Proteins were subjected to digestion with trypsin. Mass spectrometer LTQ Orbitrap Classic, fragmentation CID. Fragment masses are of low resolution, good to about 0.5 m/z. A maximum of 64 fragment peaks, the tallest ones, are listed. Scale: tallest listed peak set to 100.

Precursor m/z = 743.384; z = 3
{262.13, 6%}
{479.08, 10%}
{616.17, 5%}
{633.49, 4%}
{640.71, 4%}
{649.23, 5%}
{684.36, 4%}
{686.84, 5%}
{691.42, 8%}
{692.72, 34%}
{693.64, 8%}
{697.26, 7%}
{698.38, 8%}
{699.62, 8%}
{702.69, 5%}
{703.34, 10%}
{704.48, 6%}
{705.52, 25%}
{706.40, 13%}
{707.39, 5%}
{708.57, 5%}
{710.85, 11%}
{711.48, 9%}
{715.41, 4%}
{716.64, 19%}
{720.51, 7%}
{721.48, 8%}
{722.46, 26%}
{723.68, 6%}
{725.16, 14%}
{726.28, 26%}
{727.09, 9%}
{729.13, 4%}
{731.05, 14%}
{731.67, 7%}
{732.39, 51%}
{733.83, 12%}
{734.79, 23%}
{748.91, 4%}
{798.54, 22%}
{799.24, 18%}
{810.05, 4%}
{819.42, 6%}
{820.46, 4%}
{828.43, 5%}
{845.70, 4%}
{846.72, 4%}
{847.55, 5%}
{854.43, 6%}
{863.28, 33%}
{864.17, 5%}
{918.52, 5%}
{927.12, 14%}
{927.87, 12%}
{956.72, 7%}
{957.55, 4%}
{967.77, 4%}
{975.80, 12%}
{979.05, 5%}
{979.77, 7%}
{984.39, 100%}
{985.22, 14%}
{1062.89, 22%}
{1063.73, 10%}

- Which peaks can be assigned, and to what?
  y8 819.42, y9^2 +H 479.08, y13^2 692.72, y14^2 +L 748.91, y15^2 +V 798.54, y16^2 +E 863.28, y17^2 +Q 927.12, y18^2 +N 984.39, b2 +NM(+15.99) 262.13, b6 732.39, b5-17 616.17, b7-17 828.43, b12^2 or y19^3 705.52, y8 iso1 820.46

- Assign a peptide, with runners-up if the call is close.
  NM(+15.99)NQEVLSQLVHLSQSAVSK [confident, 99%]

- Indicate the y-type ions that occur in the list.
  y8, y9, y13, y14, y15, y16, y17 and y18.

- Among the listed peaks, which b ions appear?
  b2 and b6.